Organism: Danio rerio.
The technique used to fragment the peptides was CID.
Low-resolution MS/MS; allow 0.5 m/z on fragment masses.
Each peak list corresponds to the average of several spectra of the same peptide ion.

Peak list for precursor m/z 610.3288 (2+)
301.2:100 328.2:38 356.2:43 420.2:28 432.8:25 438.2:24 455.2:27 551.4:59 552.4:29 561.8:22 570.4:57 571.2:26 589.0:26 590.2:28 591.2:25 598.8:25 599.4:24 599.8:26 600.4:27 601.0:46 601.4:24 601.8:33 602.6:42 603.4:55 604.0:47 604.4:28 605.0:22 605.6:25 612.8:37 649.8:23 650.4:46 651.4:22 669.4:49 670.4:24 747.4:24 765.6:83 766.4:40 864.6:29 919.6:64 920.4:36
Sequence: Q[Gln->pyro-Glu]MIVDVLHPGK
Confidence: firm, 99%
Modified residues: cyclisation to pyroglutamate on Q1 | Formula: C55H90N14O15S | Monoisotopic mass: 1218.6431 Da | Share of listed intensity explained: 55% | Order not shown by the fragments: Q1-I3, L7-H8, P9-K11
Annotated peaks:
301.2	y3
551.4	y5
650.4	y6
765.6	y7
864.6	y8
432.8	y8++
356.2	b3
455.2	b4
570.4	b5
669.4	b6
919.6	b8
420.2	y4-H2O
747.4	y7-H2O
328.2	a3
438.2	y4 or b4-NH3
670.4	b6 isotope
766.4	y7 isotope
920.4	b8 isotope